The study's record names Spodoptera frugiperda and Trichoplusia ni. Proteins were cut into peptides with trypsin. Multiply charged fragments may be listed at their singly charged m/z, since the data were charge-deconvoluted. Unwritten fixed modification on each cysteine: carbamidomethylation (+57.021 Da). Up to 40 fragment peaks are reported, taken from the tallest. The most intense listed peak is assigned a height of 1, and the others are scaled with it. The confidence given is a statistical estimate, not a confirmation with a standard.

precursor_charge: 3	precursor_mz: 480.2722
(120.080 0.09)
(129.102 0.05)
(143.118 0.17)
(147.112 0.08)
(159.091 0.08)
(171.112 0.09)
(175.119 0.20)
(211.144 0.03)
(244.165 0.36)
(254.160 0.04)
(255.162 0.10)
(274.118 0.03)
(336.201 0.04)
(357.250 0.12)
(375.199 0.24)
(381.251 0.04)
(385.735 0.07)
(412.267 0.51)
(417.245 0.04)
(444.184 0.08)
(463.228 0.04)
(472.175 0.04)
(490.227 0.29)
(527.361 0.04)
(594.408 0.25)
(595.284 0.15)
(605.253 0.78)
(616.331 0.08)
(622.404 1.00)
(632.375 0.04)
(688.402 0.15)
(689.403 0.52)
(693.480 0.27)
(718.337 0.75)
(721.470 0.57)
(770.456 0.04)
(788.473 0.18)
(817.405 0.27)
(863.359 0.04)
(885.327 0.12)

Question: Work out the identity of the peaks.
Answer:
y1 +R	175.12
y3 +AE	375.20
y4 +D	490.23
y5 +D	605.25
y6 +L	718.34
y7 +V	817.41
b4	412.27
b5 2+ +P	255.16
b6 +L	622.40
b7 +V	721.47
a6	594.41
a7	693.48
int(PL)	211.14
int(APLV)	381.25

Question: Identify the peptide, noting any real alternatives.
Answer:
  RLAAPLVLDDAER (almost certain)

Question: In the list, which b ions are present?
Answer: b4, b5, b6 and b7.

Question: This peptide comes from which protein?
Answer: E3 ubiquitin-protein ligase listerin (LOC113501417, A0A7E5WD43, Trichoplusia ni), residues 667 to 679.